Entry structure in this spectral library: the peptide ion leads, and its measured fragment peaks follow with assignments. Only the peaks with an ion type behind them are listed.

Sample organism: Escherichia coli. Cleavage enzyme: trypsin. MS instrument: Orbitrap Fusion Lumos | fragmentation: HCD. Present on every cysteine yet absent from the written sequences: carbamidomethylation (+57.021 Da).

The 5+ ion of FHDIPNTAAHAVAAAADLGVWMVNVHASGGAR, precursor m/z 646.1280
159.0920|0.11 [Imm-W]
201.1238|0.03 [int. DI-28]
229.1189|0.03 [int. DI]
258.1092|0.03 [int. AAD]
285.1353|0.06 [b2]
286.1558|0.02 [y3-17]
290.1330|0.02 [int. WM-28]
318.1281|0.03 [int. WM]
328.1682|0.03 [y7^2]
400.1629|0.05 [b3]
428.8820|0.14 [y12^3]
434.7245|0.05 [y9^2]
447.2326|0.04 [y5]
461.9053|0.05 [y13^3]
462.2397|0.05 [y13^3 iso1]
484.2589|0.22 [y10^2]
513.2475|0.06 [b4]
518.2690|0.06 [y6]
520.2657|0.04 [b16^3]
549.7794|0.35 [y11^2]
558.6082|0.03 [b17^3]
588.2861|0.03 [b11^2]
596.3030|0.06 [b18^3]
615.3101|0.18 [b19^3]
615.6443|0.23 [b19^3 iso1]
634.3066|0.08 [y12-17^2]
637.8202|0.04 [b12^2]
642.8195|1.00 [y12^2]
648.3327|0.07 [b20^3]
655.3293|0.14 [y7]
673.3385|0.08 [b13^2]
692.3538|0.14 [y13^2]
708.8575|0.18 [b14^2]
720.8649|0.48 [y14^2]
744.3765|0.23 [b15^2]
754.3977|0.05 [y8]
777.4069|0.03 [y15^2]
779.8948|0.09 [b16^2]
834.9216|0.03 [y16^2]
837.4083|0.78 [b17^2]
868.4421|0.12 [y9]
893.9507|0.08 [b18^2]
913.4575|0.05 [b19-18^2]
922.4614|0.43 [b19^2]
967.5105|0.08 [y10]
971.9952|0.14 [b20^2]
1274.6410|0.03 [b12]
Estimated confidence: confident, 99%

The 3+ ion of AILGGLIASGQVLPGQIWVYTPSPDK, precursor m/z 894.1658
157.1341|0.05 [a2]
159.0921|0.04 [Imm-W]
185.1291|0.06 [b2]
283.1411|0.26 [int. PGQ]
298.2138|0.04 [b3]
359.1940|0.11 [y3]
396.2256|0.15 [int. LPGQ]
412.2570|0.08 [b5]
497.3472|0.05 [a6]
525.2686|0.04 [y5-18]
525.3414|0.15 [b6]
543.2794|0.24 [y5]
546.7737|0.05 [y9^2]
582.3055|0.06 [int. PGQIW]
638.4263|0.18 [b7]
644.3276|0.24 [y6]
681.3752|0.07 [int. PGQIWV]
709.4634|0.10 [b8]
735.8734|0.05 [y13-17^2]
744.3834|0.75 [y13^2]
796.4963|0.06 [b9]
800.9255|0.10 [y14^2]
801.4272|0.11 [y14^2 iso1]
807.3918|0.30 [y7]
906.4604|0.22 [y8]
981.5762|0.24 [b11]
1022.0351|0.04 [y19^2]
1078.5778|0.03 [y20^2]
1080.6451|0.52 [b12]
1092.5400|0.60 [y9]
1175.7196|0.04 [b13-18]
1193.7295|0.50 [b13]
1205.6239|0.16 [y10]
1390.7051|0.07 [y12]
1487.7587|1.00 [y13]
1588.9473|0.05 [b17]
1589.9506|0.06 [b17 iso1]
1600.8427|0.05 [y14]
Estimated confidence: confident, 99%

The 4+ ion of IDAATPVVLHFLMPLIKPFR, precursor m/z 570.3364
159.0769|0.09 [int. DA-28]
169.1341|0.06 [int. PV-28]
173.0925|0.06 [int. AT]
187.0719|0.12 [int. DA]
197.1291|0.07 [int. PV]
201.1240|0.29 [a2]
229.1190|0.71 [b2]
244.1301|0.09 [int. AAT]
258.1093|0.21 [int. DAA]
296.1977|0.07 [int. PVV]
300.1565|0.23 [b3]
359.1575|0.18 [int. DAAT]
371.1935|0.07 [b4]
419.2414|0.15 [y3]
435.7831|0.24 [y7^2]
454.2310|0.05 [b5-18]
472.2411|0.05 [b5]
501.3035|0.05 [y8^2]
537.6599|0.08 [y13^3]
546.3415|0.05 [int. PVVLH]
547.3381|0.12 [y4]
565.8340|0.11 [precursor-18^4]
566.0842|0.17 [precursor-17^4]
566.3356|0.11 [precursor-17^4 iso1]
603.0341|1.00 [y15^3]
631.3808|0.12 [y10^2]
636.7167|0.54 [y16^3]
660.3953|0.25 [y17^3]
660.4224|0.07 [y5]
684.0748|0.83 [y18^3]
693.4113|0.04 [int. PVVLHF]
699.9102|0.19 [y11^2]
722.4178|0.42 [y19^3]
722.7520|0.65 [y19^3 iso1]
756.4522|0.17 [y12^2]
805.9862|0.13 [y13^2]
855.5199|0.06 [y14^2]
870.5582|0.39 [y7]
904.0469|0.85 [y15^2]
954.5703|0.14 [y16^2]
990.0881|0.07 [y17^2]
1001.5992|0.11 [y8]
1114.6826|0.12 [y9]
1261.7512|0.11 [y10]
1398.8121|0.05 [y11]
1399.8149|0.05 [y11 iso1]
Estimated confidence: confident, 99%

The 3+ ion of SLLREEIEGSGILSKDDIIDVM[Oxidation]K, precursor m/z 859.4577
230.1502|0.09 [y2-64]
294.1488|0.16 [y2]
329.2198|0.05 [y3-64]
393.2178|0.21 [y3]
444.2461|0.06 [y4-64]
508.2455|0.08 [y4]
546.7861|0.06 [y9^2]
577.2979|0.11 [b11-18^2]
586.3027|0.08 [b11^2]
590.3004|0.05 [y10^2]
621.3293|0.05 [y5]
646.8452|0.07 [y11^2]
728.3969|0.05 [b6]
734.4131|0.05 [y6]
806.9524|0.05 [b15^2]
838.1248|1.00 [precursor-64^3]
841.4812|0.08 [b7]
849.4424|0.09 [y7]
853.4489|0.13 [precursor-18^3]
864.4660|0.10 [b16^2]
900.4694|0.12 [y8-64]
921.9802|0.15 [b17^2]
964.4684|0.21 [y8]
970.5232|0.16 [b8]
978.5212|0.11 [b18^2]
1027.5416|0.06 [b9]
1035.0625|0.06 [b19^2]
1035.5662|0.09 [b19^2 iso1]
1114.5763|0.09 [b10]
1115.5929|0.13 [y10-64]
1142.1140|0.06 [b21^2]
1171.5990|0.41 [b11]
1179.5961|0.23 [y10]
1256.6876|0.08 [a12]
1284.6840|0.37 [b12]
1292.6804|0.10 [y11]
1293.6837|0.11 [y11 iso1]
1397.7679|0.23 [b13]
1484.8007|0.13 [b14]
Estimated confidence: confident, 99%

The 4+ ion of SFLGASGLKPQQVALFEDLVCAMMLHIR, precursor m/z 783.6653
175.1195|0.06 [y1]
207.1134|0.67 [a2]
235.1084|0.65 [b2]
348.1931|0.24 [b3]
387.2045|0.04 [b4-18]
392.1466|0.05 [int. FED]
405.2148|0.08 [b4]
425.2635|0.11 [y3]
448.2571|0.06 [a5]
458.2413|0.06 [b5-18]
476.2523|0.18 [b5]
516.2529|0.08 [y8^2]
538.3483|0.06 [y4]
545.2741|0.04 [b6-18]
563.2844|0.06 [b6]
565.7873|0.04 [y9^2]
657.3666|0.06 [b13^2]
669.3892|0.09 [y5]
725.1387|0.12 [y26^4]
725.3893|0.21 [y26^4 iso1]
725.6400|0.37 [y26^4 iso2]
725.8906|0.23 [y26^4 iso3]
733.3896|0.04 [b8]
744.3650|0.05 [y12^2]
757.7251|0.05 [y19^3]
779.4102|0.10 [precursor-17^4]
779.6599|0.07 [precursor-17^4 iso1]
800.4281|0.13 [y6]
817.8993|0.17 [y13^2]
857.1231|0.27 [y22^3]
871.4674|0.16 [y7]
874.4410|0.14 [y14^2]
886.1339|0.51 [y23^3]
909.8126|0.21 [y24^3]
909.9598|0.20 [y15^2]
928.8201|1.00 [y25^3]
959.4948|0.04 [y16^2]
959.9969|0.06 [y16^2 iso1]
966.5151|0.42 [y26^3]
1031.4983|0.36 [y8]
1130.5682|0.13 [y9]
1136.0806|0.12 [y19^2]
1358.6786|0.05 [y11]
1634.7946|0.05 [y13]
Estimated confidence: confident, 99%